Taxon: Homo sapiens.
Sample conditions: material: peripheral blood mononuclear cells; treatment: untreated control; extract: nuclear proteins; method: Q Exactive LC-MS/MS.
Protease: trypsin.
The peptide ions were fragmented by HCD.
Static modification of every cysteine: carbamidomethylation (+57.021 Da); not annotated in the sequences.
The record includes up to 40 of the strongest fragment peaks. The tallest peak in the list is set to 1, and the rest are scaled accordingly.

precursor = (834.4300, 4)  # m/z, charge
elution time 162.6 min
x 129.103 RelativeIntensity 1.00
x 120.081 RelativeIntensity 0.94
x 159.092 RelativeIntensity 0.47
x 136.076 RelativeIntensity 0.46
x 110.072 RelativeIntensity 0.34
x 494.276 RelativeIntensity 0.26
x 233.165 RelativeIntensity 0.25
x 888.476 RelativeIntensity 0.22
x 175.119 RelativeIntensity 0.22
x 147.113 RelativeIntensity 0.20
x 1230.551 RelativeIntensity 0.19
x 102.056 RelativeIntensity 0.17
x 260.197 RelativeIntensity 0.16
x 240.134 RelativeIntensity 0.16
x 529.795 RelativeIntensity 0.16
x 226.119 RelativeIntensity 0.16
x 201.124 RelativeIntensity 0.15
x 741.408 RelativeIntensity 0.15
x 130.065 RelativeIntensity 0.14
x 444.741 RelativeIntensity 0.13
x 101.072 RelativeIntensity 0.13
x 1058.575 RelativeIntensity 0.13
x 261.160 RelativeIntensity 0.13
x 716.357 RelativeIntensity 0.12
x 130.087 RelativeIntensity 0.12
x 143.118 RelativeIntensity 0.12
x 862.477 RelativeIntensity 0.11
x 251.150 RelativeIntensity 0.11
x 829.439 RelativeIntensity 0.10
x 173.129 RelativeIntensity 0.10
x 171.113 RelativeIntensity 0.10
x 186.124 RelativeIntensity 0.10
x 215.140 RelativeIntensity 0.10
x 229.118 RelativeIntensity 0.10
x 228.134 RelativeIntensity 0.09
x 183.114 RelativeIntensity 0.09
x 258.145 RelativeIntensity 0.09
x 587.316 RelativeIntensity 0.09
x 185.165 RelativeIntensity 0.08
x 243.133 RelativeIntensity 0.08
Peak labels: y1 = 147.113, y2 = 260.197, b2 = 258.145, y1-H2O = 129.103, y1-NH3 = 130.087, b2-H2O = 240.134, a1 = 102.056, internal GAV = 228.134, imm H = 110.072, imm F = 120.081, imm W = 159.092
Assignment: EKFGAVFLWDSGSSVGEITGHN(deam)KVINSVDIK - doubtful, 25%; else EKFGAVFLWDSGSSVGEITGHNKVIN(deam)SVDIK - doubtful, 20%; else EKFGAVFLWDSGSSVGEITGHNKVINSVDIK isolated at M+1 - doubtful, 15%